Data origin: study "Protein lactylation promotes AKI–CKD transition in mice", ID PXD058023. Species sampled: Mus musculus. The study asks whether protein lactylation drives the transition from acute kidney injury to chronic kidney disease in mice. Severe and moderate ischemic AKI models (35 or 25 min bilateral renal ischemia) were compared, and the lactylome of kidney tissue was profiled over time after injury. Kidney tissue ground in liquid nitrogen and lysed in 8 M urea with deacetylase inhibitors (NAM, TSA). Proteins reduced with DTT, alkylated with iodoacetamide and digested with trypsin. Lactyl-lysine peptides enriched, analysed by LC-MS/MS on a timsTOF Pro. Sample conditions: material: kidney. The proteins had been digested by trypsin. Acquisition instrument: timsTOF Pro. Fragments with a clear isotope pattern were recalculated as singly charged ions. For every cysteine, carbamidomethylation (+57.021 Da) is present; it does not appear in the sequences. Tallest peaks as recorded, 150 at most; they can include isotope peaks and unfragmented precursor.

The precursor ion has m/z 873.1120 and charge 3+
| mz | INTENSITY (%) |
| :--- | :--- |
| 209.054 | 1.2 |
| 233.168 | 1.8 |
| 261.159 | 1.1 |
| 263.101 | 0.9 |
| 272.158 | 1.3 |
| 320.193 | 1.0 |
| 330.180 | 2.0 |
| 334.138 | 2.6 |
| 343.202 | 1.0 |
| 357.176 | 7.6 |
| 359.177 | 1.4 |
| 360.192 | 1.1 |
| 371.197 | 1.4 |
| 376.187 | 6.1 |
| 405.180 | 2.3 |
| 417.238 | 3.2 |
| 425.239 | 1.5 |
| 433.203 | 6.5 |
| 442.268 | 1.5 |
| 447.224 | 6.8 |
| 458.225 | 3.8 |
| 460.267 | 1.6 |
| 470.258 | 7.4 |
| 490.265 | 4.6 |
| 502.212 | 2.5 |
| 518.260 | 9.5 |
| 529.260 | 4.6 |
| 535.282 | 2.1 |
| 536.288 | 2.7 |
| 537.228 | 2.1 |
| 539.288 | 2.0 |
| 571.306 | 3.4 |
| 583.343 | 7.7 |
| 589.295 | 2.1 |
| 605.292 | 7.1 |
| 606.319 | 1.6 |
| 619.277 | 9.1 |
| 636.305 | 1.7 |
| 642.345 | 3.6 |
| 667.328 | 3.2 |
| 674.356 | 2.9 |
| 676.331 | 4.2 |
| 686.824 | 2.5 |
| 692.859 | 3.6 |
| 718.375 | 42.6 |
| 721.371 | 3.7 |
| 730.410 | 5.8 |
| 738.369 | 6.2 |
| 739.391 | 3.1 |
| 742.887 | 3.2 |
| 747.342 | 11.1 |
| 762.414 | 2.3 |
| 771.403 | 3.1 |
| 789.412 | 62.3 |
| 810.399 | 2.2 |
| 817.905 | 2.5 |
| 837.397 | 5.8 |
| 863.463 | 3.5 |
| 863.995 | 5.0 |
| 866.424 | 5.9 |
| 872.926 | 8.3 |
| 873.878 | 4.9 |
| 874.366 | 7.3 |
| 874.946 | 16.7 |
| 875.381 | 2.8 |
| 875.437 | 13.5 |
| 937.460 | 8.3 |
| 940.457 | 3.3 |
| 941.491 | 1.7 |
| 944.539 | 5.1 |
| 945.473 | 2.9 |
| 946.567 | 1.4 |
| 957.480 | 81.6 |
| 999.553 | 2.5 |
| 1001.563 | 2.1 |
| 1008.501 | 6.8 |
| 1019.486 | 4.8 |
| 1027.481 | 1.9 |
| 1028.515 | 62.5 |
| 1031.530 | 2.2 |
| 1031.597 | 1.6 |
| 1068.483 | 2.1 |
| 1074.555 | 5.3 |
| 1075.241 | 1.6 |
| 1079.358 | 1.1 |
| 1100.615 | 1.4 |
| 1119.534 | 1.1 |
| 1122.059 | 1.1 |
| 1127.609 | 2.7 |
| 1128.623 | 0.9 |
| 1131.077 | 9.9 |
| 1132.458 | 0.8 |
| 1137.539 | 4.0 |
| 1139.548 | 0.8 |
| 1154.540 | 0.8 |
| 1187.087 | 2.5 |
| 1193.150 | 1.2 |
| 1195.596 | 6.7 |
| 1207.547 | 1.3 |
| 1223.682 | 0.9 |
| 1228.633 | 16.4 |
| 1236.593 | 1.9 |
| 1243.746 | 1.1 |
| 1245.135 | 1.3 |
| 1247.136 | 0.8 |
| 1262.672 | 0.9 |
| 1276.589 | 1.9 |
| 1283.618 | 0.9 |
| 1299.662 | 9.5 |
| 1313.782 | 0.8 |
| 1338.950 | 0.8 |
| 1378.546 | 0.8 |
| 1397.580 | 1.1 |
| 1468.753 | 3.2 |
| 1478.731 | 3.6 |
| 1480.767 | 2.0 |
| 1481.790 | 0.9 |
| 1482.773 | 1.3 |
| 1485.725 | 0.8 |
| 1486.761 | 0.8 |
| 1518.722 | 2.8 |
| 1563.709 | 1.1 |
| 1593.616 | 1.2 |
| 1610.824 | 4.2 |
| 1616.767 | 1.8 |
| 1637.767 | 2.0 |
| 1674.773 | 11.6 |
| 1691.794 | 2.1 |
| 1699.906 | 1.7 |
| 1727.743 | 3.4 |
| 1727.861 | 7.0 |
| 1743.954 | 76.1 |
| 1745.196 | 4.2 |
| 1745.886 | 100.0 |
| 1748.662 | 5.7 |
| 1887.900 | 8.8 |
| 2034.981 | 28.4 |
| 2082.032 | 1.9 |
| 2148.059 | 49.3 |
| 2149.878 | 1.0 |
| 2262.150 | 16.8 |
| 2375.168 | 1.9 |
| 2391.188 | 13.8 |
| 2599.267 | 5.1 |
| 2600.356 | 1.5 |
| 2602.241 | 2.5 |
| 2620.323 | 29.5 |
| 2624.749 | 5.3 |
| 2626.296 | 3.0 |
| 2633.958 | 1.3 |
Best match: GAVEIIFK(hib)GHQDVEAAQAEYVEK [strong, 90%]
Calculated mass: 2616.3071 Da | Mass error: +2.7 ppm | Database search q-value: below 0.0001 | Protein: Propionyl-CoA carboxylase beta chain, mitochondrial (Pccb, Q99MN9) | Protein positions: 469-491 | Organism: Mus musculus
Explained peaks:
2148.059	y18
2034.981	y17
1131.077	y19^2
1887.900	y16
937.460	y8
583.343	b6
357.176	b4
470.258	b5
1008.501	y9
1195.596	y20^2
738.369	y6
866.424	y7
837.397	y15^2
730.410	b7
944.539	b8
676.331	y12^2
1137.539	y10
667.328	y5
1187.087	y20-NH3^2
1031.530	b19-H2O^2
1001.563	b9
1480.767	b13
1236.593	y11
1616.767	y14
442.268	a5
1245.135	y21^2
1119.534	y10-H2O
1122.059	b20^2